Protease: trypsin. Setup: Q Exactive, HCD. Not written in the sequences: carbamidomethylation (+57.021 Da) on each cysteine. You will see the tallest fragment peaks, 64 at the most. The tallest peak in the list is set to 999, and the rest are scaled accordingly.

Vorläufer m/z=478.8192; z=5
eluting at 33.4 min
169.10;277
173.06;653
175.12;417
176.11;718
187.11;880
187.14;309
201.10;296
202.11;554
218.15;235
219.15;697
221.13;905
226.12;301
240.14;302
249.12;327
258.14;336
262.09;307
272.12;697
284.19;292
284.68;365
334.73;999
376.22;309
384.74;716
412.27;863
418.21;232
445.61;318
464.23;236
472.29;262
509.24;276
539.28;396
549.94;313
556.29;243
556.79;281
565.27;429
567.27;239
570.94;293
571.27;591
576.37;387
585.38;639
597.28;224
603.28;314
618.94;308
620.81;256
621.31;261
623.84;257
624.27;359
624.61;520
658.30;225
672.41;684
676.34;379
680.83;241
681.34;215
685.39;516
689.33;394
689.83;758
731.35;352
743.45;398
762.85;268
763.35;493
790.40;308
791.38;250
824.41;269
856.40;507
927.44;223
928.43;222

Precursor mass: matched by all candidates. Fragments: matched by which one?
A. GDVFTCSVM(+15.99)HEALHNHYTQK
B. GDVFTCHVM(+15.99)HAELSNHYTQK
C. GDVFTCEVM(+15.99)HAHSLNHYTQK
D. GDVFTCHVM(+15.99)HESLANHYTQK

A, namely GDVFTCSVM(+15.99)HEALHNHYTQK.

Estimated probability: 99%
Interpreted peaks: b2 at 173.06 | y5+++ at 226.12 | y2-NH3 at 258.14 | b3 at 272.12 | y3 at 376.22 | y7++ at 464.23 | y4 at 539.28 | y9++ at 556.29 | y9++ isotope at 556.79 | y14+++ at 570.94 | y14+++ isotope at 571.27 | y10++ at 620.81 | y10++ isotope at 621.31 | y5 at 676.34 | y11-NH3++ at 680.83 | y11++ at 689.33 | y12++ at 762.85 | y12++ isotope at 763.35 | y7 at 927.44